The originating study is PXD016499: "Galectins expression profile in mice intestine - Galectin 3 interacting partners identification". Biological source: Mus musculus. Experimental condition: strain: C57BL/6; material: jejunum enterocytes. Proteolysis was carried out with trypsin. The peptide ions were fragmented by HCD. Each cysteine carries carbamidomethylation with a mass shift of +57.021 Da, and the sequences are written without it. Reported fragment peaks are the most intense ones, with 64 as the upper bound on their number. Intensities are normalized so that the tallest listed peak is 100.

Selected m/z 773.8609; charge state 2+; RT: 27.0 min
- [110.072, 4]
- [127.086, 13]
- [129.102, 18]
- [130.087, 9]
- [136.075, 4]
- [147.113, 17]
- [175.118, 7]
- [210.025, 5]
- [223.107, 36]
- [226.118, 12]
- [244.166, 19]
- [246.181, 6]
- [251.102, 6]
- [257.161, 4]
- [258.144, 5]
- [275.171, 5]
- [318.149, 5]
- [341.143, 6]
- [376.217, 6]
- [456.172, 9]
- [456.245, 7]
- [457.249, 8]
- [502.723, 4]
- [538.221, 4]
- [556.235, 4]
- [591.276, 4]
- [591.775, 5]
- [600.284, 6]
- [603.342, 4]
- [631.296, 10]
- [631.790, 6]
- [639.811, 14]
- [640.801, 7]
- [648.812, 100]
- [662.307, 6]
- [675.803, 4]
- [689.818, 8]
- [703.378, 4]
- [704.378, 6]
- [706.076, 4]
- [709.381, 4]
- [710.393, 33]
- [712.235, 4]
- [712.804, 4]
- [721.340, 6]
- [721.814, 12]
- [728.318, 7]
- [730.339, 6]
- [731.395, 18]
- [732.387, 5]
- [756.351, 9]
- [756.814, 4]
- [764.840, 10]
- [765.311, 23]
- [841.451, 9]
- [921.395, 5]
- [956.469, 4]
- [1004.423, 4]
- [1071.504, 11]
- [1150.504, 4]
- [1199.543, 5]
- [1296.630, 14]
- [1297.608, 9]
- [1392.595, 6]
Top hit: SYPQDDHTNLTQK
ID confidence: confident
Could also be: none close
PTMs: none
Chemical formula: C65H99N19O25
Precursor mass error: +0.8 ppm
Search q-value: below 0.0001
Source protein: Phenylalanine--tRNA ligase, mitochondrial (Fars2, Q99M01)
Order not fixed by the main ion series: H7-T8, N9-L10
Matched peaks:
m/z 110.07: imm(H)
m/z 129.10: y1-H2O
m/z 130.09: y1-NH3
m/z 136.08: imm(Y)
m/z 147.11: y1
m/z 223.11: a2
m/z 226.12: int. PQ
m/z 251.10: b2
m/z 257.16: y2-H2O
m/z 258.14: y2-NH3
m/z 275.17: y2
m/z 341.14: int. PQD
m/z 376.22: y3
m/z 456.17: int. PQDD
m/z 591.28: y10-H2O++
m/z 591.78: y10-NH3++
m/z 600.28: y10++
m/z 603.34: y5
m/z 639.81: y11-H2O++
m/z 648.81: y11++
m/z 721.34: y12-H2O++
m/z 730.34: y12++
m/z 841.45: y7
m/z 956.47: y8
m/z 1071.50: y9
m/z 1296.63: y11